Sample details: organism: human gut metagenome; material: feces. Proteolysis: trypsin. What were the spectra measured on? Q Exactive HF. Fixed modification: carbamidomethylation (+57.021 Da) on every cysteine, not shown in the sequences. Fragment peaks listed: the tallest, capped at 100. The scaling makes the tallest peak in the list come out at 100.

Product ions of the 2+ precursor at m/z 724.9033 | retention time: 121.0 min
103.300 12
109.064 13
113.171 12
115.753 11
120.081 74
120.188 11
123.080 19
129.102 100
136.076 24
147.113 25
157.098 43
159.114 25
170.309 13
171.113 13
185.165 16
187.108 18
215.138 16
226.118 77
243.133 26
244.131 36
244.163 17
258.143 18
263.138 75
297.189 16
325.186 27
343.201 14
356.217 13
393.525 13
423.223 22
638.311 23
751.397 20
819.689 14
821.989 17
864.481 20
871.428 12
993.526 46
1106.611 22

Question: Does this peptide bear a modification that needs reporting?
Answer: No.

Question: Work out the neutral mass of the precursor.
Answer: The calculation (m/z − 1.00728) × 2 returns 1447.792 Da.

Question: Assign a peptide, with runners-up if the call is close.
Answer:
1. GVSVLELINTFEK	0.99

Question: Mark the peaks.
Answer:
120.081  imm. F
129.102  a2+
147.113  y1+
157.098  b2+
159.114  internal VS-CO
187.108  internal VS
215.138  internal LE-CO
226.118  b3-H2O+
243.133  internal LE
244.131  b3+
258.143  y2-H2O+
325.186  b4-H2O+
343.201  b4+
356.217  internal LEL
423.223  y3+
638.311  y5+
751.397  y6+
864.481  y7+
993.526  y8+
1106.611  y9+

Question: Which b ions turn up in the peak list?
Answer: b2, b3 and b4.

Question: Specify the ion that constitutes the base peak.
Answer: m/z 129.102 is identified as a2+, representing the first 2 residues (GV), charge 1+, minus CO.